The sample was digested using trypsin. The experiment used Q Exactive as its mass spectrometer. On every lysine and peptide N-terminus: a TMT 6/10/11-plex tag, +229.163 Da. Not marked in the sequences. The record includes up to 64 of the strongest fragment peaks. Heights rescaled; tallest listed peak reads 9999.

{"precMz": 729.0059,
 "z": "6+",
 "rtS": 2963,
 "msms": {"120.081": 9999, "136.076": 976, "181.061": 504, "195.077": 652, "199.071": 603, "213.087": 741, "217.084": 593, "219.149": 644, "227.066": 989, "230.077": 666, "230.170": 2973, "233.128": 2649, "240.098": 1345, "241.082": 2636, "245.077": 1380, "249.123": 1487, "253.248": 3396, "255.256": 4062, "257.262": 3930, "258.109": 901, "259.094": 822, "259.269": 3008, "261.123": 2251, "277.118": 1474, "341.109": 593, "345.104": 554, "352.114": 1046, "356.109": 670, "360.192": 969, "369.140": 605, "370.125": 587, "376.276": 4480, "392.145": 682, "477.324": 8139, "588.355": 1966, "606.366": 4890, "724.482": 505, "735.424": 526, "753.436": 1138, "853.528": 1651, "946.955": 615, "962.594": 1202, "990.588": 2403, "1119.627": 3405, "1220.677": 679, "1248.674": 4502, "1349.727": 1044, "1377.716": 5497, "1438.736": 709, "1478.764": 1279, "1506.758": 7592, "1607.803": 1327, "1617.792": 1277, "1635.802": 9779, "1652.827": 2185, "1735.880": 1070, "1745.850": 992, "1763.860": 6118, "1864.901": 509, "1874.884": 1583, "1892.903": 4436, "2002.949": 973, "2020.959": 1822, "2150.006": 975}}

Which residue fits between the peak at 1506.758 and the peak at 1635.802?
The gap is 129.044, which matches glutamate (E), residue mass 129.043.

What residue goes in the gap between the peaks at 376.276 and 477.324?
The separation is 101.048, consistent with threonine (T) at residue mass 101.048.

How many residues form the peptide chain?
29 residues long.

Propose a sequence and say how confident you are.
HKEHEEEEEQEQEEDENPYVFEDNDFETK, probability 0.99

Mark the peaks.
120.081  Imm-F
136.076  Imm-Y
217.084  ED-CO internal
227.066  ED-H2O internal
230.077  DN internal
230.170  intact tag
233.128  PY-CO internal
240.098  EQ-H2O internal
241.082  EE-H2O internal
245.077  ED internal
249.123  FE-CO internal
258.109  EQ internal
259.094  EE internal
261.123  PY internal
277.118  FE internal
345.104  DND internal
360.192  PYV internal
376.276  y1
392.145  FED internal
477.324  y2
588.355  y3-H2O
606.366  y3
724.482  b2
735.424  y4-H2O
753.436  y4
853.528  b3
946.955  b11(2+)
962.594  a4
990.588  b4
1119.627  b5
1220.677  a6
1248.674  b6
1349.727  a7
1377.716  b7
1478.764  a8
1506.758  b8
1607.803  a9
1617.792  b9-H2O
1635.802  b9
1745.850  b10-H2O
1763.860  b10
1864.901  a11
1874.884  b11-H2O
1892.903  b11
2002.949  b12-H2O
2020.959  b12
2150.006  b13

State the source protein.
p54 protein (p54, O49927, Pisum sativum), residues 73 to 101.

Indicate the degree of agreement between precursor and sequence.
Theoretical m/z = 729.0025, thus error = +4.7 ppm.

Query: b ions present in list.
b2, b3, b4, b5, b6, b7, b8, b9, b10, b11, b12 and b13.